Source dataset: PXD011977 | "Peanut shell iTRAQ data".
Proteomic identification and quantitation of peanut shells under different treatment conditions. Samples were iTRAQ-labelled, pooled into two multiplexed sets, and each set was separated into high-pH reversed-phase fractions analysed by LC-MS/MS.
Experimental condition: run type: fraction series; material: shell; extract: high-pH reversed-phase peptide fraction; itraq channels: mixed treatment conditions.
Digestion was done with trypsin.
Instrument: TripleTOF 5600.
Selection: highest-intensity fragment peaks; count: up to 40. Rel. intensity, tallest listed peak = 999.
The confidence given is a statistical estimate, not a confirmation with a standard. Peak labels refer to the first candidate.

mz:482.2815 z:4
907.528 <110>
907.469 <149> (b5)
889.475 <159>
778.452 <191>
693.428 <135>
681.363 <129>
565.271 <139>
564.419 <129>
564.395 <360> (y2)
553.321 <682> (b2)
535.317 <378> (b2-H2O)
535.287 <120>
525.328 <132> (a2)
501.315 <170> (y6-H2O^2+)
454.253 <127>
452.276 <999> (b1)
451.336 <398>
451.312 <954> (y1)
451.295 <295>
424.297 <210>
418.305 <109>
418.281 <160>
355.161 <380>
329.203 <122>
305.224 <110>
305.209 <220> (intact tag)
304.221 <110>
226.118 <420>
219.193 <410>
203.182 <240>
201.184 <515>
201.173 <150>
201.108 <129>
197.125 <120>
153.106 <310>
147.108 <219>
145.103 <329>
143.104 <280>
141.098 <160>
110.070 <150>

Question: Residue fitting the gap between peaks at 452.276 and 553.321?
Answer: The peaks are 101.045 apart, matching threonine (T) with residue mass 101.048.

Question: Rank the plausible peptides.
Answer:
1) (itraq8)-FTPQELNVEIK(itraq8) [secure]

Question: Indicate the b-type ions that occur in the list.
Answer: b1, b2 and b5.

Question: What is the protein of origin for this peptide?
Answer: Electron transfer flavoprotein alpha/beta-subunit N-terminal domain-containing protein (Ahy_B09g098079, A0A444XQN2), residues 270 to 280 (not unique: other genes encoding it, 2).

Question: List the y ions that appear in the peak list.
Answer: y1 and y2.